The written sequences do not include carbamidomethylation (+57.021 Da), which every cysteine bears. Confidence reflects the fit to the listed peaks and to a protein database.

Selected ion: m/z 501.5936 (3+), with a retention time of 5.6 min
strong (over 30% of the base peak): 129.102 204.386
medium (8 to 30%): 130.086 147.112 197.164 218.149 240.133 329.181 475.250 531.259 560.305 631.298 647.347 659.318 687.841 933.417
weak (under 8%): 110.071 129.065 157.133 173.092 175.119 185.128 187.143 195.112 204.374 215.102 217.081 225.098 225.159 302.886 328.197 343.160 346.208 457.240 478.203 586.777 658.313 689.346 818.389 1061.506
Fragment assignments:
175.119 y1
225.159 b2-17
531.259 b4
586.777 b11^2
631.298 y11^2
687.841 y12^2
Sequences that fit:
* KLECTLPDGTGRR	doubtful, 35%
* KIAEQ[+0.9840]ELLDASER	doubtful, 30%

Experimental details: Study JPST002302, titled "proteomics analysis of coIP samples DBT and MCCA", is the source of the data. This one is from Mus musculus. Conditions of this sample: treatment: anti-MCCA antibody pull-down. Protein cleavage by trypsin. Precursors were fragmented using HCD; instrument: Q Exactive.